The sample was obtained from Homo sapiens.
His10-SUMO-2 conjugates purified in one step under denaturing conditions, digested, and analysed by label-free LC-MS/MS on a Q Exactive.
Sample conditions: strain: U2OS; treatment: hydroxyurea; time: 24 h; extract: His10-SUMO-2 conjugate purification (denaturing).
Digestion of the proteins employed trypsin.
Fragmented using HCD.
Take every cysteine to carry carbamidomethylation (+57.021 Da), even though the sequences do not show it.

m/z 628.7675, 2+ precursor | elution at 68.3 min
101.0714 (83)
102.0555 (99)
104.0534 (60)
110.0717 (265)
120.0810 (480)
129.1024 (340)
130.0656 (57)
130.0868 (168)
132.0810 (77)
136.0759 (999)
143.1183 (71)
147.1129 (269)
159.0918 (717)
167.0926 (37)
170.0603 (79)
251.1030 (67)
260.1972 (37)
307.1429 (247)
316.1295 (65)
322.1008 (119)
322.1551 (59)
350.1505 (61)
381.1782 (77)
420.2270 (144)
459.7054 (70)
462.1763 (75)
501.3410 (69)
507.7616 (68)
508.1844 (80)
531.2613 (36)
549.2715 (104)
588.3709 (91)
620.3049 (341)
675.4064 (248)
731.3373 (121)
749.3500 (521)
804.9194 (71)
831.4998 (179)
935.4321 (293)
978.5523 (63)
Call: (carb)-DYWEAELCK (0.99)
Molecular formula: C55H77N13O19S
Monoisotopic mass: 1255.5179 Da
Precursor mass error: +2.0 ppm
Intensity explained: 68%
Bonds covered: 7 of 8
From protein: Nucleosome-remodeling factor subunit BPTF (BPTF, Q12830)
Position in protein: 510-518
Protein's organism: Homo sapiens
Precursor neutral mass: 1255.520 Da
Residues whose order the peaks leave open: D1-Y2
Fragment matches: 102.0555 = imm(E) | 129.1024 = y1-18 | 130.0868 = y1-17 | 136.0759 = imm(Y) | 147.1129 = y1 | 159.0918 = imm(W) | 307.1429 = y2 | 316.1295 = internal WE | 322.1008 = b2 | 322.1551 = internal YW-28 | 350.1505 = internal YW | 420.2270 = y3 | 459.7054 = y7-17(2+) | 508.1844 = b3 | 531.2613 = y4-18 | 549.2715 = y4 | 620.3049 = y5 | 731.3373 = y6-18 | 749.3500 = y6 | 935.4321 = y7